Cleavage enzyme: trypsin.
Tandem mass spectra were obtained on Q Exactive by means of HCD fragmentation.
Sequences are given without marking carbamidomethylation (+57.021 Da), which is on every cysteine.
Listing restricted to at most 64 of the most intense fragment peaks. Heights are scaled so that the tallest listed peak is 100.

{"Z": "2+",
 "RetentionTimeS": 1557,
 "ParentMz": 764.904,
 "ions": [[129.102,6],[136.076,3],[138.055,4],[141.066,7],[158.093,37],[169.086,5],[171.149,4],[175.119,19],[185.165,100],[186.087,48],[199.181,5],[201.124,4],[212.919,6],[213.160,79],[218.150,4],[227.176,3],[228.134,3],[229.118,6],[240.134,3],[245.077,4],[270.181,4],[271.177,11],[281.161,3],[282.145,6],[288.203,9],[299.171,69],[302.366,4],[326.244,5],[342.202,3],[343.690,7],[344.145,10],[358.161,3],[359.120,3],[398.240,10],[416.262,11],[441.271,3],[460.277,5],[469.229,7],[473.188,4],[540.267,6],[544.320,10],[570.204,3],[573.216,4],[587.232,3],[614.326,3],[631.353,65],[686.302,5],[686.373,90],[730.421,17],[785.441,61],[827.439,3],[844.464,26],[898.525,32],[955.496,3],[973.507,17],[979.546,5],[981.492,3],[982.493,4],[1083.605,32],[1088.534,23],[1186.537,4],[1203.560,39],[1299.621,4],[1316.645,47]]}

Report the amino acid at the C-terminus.
Residue: arginine (R).

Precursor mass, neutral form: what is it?
1527.793 Da, found by subtracting 1.00728 from the m/z and multiplying the difference by 2.

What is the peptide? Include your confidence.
{"VILDDENVSQQIR": "very high, 99%"}

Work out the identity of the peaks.
175.119 [y1], 288.203 [y2], 416.262 [y3], 544.320 [y4], 631.353 [y5], 730.421 [y6], 844.464 [y7], 973.507 [y8], 1088.534 [y9], 1203.560 [y10], 1316.645 [y11], 213.160 [b2], 326.244 [b3], 441.271 [b4], 158.093 [y1-NH3], 271.177 [y2-NH3], 614.326 [y5-NH3], 827.439 [y7-NH3], 955.496 [y8-H2O], 1186.537 [y10-NH3], 1299.621 [y11-NH3], 185.165 [a2], 199.181 [IL-CO internal], 201.124 [LD-CO internal], 227.176 [IL internal], 229.118 [LD internal], 245.077 [DE internal], 342.202 [ILD internal], 344.145 [LDD internal], 359.120 [DEN internal], 473.188 [LDDE internal]

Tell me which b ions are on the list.
b2, b3 and b4.